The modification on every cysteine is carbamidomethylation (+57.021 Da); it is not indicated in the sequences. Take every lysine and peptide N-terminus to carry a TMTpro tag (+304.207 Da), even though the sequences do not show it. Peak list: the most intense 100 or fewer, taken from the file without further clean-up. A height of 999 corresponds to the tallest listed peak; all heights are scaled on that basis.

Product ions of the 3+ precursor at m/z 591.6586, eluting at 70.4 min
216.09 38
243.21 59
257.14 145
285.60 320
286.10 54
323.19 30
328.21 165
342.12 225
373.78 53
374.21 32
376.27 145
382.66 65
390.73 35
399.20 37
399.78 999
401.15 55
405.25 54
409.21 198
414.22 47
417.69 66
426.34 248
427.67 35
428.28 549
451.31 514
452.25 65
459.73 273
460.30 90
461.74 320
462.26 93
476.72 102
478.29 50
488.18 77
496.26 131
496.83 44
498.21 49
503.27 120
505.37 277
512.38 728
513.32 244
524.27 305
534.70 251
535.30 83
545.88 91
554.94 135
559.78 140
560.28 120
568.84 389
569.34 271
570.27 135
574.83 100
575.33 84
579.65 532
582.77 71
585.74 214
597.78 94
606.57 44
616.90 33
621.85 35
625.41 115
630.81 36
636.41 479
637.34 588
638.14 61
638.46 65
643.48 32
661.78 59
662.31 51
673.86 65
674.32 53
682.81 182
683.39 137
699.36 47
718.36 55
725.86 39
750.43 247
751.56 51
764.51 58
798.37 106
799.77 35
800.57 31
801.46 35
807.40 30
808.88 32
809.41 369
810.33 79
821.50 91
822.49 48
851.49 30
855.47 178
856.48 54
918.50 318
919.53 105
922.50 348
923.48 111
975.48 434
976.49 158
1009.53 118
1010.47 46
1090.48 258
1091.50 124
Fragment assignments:
409.21: y3 +AYR
524.27: y4 +D
637.34: y5 +L
750.43: y6 +L
821.50: y7 +A
918.50: y8 +P
459.73: y8^2
975.48: y9 +G
1090.48: y10 +D
545.88: y10^2
630.81: y12^2 +GL
699.36: y13^2 +H
376.27: b1 +A
257.14: b2^2 +H
285.60: b3^2 +G
683.39: b4 +L
798.37: b5 +D
399.78: b5^2
855.47: b6 +G
428.28: b6^2
476.72: b7^2 +P
512.38: b8^2 +A
568.84: b9^2 +L
625.41: b10^2 +L
682.81: b11^2 +D
718.36: b12^2 +A
503.27: b8-H2O^2
559.78: b9-H2O^2
585.74: parent-H2O^3
751.56: y6+i
822.49: y7+i
856.48: b6+i
919.53: y8+i
976.49: y9+i
1091.50: y10+i
Sequence: AHGLDGPALLDAYR
Reliability: confident, 99%
Calculated mass: 1771.9542 Da
Precursor error: -0.1 ppm
Matched intensity: 52%
From protein: Acetoin dehydrogenase E1 component alpha-subunit (KY5_1919c, A0A291Q633)
Precursor neutral mass: 1771.954 Da
Stretches of unproven order: Y13-R14

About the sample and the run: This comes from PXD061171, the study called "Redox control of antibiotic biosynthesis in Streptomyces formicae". The sample originates from Streptomyces formicae. Experimental condition: material: whole-cell biomass; medium: SFM agar; time: 5 days growth. The digest was prepared with trypsin. The peptide ions were fragmented by CID; the mass spectrometer was Orbitrap Eclipse. The fragment scans are low resolution (about ±0.5 m/z).